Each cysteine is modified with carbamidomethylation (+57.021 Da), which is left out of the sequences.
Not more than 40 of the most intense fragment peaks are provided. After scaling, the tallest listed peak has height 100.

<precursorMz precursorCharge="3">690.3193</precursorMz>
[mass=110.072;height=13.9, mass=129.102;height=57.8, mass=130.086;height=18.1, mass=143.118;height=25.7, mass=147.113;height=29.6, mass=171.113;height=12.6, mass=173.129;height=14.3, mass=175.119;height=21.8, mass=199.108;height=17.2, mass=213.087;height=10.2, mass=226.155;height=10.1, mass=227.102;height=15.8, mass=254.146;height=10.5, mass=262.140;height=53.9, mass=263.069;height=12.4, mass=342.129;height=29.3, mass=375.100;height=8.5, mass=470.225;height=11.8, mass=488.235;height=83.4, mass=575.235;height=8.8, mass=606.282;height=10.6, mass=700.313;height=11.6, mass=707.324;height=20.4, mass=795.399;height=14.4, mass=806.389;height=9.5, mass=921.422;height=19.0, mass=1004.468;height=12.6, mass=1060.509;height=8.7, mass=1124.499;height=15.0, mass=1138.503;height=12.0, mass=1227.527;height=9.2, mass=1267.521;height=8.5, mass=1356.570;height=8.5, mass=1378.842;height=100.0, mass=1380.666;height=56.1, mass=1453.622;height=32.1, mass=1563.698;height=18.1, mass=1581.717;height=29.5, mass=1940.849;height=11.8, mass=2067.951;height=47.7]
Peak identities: [(129.102, "y1-H2O"), (130.086, "y1-NH3"), (147.113, "y1"), (226.155, "b2"), (227.102, "b4-NH3^2+"), (262.140, "y2"), (342.129, "PED internal"), (470.225, "b4"), (488.235, "y4"), (700.313, "y6"), (707.324, "y12^2+"), (1563.698, "b13-H2O"), (1581.717, "b13"), (1940.849, "y16")]
Top hit: KPEDWDDRP(+15.99)TIPDPEDK (25%); or KPEDW(+15.99)DDRPTIPDPEDK (10%)

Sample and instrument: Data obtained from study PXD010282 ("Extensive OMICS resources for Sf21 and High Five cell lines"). The study covers Spodoptera frugiperda and Trichoplusia ni. The digestion used trypsin. Note that fragments of known charge are reported as if singly charged.